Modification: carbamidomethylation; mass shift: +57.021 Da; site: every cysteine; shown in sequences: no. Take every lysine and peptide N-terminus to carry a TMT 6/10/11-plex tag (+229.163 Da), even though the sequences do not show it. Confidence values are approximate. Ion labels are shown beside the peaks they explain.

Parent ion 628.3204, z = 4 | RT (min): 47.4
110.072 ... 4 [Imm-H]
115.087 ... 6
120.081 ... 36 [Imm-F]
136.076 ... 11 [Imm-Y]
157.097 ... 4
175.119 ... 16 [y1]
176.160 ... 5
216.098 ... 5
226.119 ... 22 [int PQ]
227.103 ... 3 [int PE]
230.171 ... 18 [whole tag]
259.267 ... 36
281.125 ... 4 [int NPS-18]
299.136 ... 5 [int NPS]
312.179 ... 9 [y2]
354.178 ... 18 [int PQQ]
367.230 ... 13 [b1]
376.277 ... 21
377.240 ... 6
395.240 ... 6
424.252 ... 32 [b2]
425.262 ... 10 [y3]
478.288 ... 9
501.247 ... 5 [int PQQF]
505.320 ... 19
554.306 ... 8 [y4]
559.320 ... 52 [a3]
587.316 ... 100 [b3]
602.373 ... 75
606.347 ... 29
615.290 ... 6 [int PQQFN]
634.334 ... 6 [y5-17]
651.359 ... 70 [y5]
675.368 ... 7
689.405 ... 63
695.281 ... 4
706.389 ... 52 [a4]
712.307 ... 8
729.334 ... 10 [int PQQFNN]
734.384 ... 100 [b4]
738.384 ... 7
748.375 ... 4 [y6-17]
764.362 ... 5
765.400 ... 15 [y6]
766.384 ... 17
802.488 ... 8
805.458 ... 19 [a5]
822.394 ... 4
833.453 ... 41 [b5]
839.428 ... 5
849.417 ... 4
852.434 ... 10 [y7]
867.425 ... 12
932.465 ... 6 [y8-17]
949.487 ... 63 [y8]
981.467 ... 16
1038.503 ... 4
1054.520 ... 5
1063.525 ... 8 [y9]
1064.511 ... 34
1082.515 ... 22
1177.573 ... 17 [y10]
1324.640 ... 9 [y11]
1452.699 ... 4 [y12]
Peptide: HGYFVPQQFNNPSNPEIHR (prob. 99%)
Modified residues: only the fixed ones
Calculated monoisotopic mass: 2509.2454 Da
Mass error: +2.8 ppm
Intensity explained: 64%
Bond coverage: 17 of 18
Measured neutral mass: 2509.252 Da
Further peaks fit a co-eluting peptide: FTQCTNTISPEK/3 at m/z 628.67, with y1 376.277, b2 478.288, y2 505.320, y3 602.373, b3 606.347, y4 689.405, y5 802.488, b5 867.425, b6 981.467, b7 1082.515

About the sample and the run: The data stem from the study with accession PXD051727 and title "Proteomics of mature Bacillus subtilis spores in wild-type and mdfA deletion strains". The sample under study is from Bacillus subtilis PY79. Conditions of this sample: strain: PY79; material: mature spores; extract: high pH reversed-phase peptide fraction; fraction: 5. enzyme=trypsin. Instrument | Orbitrap Fusion.